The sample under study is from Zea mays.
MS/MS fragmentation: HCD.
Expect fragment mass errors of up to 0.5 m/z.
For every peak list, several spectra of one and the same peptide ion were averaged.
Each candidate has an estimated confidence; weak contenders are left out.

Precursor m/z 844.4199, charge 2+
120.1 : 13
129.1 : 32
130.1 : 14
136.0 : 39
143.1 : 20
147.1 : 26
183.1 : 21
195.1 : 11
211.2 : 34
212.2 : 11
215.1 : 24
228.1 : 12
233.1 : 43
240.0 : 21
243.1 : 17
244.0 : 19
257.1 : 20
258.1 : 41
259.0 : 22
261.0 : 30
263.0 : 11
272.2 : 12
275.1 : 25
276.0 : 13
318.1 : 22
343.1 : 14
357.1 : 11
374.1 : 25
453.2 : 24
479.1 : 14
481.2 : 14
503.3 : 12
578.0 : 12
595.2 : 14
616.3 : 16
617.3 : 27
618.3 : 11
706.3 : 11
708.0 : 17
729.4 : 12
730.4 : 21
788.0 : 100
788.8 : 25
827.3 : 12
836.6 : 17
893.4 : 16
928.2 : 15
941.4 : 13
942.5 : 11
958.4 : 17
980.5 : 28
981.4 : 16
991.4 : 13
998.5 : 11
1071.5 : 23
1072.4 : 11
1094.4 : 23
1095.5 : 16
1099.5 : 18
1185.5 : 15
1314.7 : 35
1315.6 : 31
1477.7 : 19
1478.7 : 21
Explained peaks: y1-H2O 129.1, Y immonium 136.0, y1 147.1, a2 183.1, b2 211.2, y2-H2O 257.1, y2-NH3 258.1, y2 275.1, b3 or y3 374.1, y4 503.3, y5 617.3, y5 iso1 618.3, y6 730.4, y13^2 788.0, y7 893.4, b8-NH3 941.4, b8 958.4, y8 980.5, y8 iso1 981.4, b9 1071.5, b9 iso1 1072.4, y9 1094.4, y9 iso1 1095.5, b10 1185.5, y11 1314.7, y11 iso1 1315.6, y12 1477.7, y12 iso1 1478.7
Best match: IPYGYNSYLNEVQK, 99%
Modified residues: none; Intensity explained: 55%; Bond coverage: 11 of 13; Organism: Zea mays